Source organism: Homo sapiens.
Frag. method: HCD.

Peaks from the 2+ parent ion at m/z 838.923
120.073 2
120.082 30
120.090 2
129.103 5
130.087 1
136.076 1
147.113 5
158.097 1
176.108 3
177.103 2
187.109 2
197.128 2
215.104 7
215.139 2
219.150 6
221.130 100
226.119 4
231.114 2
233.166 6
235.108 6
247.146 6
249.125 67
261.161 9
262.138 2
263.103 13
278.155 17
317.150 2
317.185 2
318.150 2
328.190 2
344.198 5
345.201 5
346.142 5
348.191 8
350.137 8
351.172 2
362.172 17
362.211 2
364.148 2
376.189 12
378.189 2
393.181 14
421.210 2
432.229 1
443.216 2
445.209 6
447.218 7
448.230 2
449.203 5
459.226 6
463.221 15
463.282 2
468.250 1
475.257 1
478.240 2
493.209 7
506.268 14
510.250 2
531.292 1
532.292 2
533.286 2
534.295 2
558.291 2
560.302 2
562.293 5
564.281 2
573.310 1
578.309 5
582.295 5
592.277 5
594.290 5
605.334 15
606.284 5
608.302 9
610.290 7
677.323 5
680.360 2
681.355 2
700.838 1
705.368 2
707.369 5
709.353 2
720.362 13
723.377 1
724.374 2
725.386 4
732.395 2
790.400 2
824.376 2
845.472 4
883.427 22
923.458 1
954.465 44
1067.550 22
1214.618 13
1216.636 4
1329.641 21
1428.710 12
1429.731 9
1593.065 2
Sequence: TFVDFLAYDVLDMK
Assignment confidence: 99%
Share of listed intensity explained: 78%
Backbone bonds with an ion: 12 of 13
Protein's organism: Homo sapiens
Precursor neutral mass: 1675.831 Da
Order taken from the database: T1-F2
Peak identities: immonium F (120.082), y1-H2O (129.103), y1-NH3 (130.087), immonium Y (136.076), y1 (147.113), internal VD-CO (187.109), internal VD (215.104), internal FV-CO (219.150), a2 (221.130), b2-H2O (231.114), internal FL-CO (233.166), internal AY (235.108), internal FV (247.146), b2 (249.125), internal FL (261.161), internal DF (263.103), y2 (278.155), internal DVL (328.190), b3 (348.191), internal AYD (350.137), internal FVD (362.172), internal DFL (376.189), y3 (393.181), internal DVLD (443.216), b4-H2O (445.209), internal AYDV (449.203), internal VLDM (459.226), b4 (463.221), internal VDFL (475.257), y4 (506.268), a5 (582.295), b5-H2O (592.277), y5 (605.334), b5 (610.290), b6-H2O (705.368), y6 (720.362), b6 (723.377), y7 (883.427), y8 (954.465), y9 (1067.550), y10 (1214.618), y11 (1329.641), y12 (1428.710)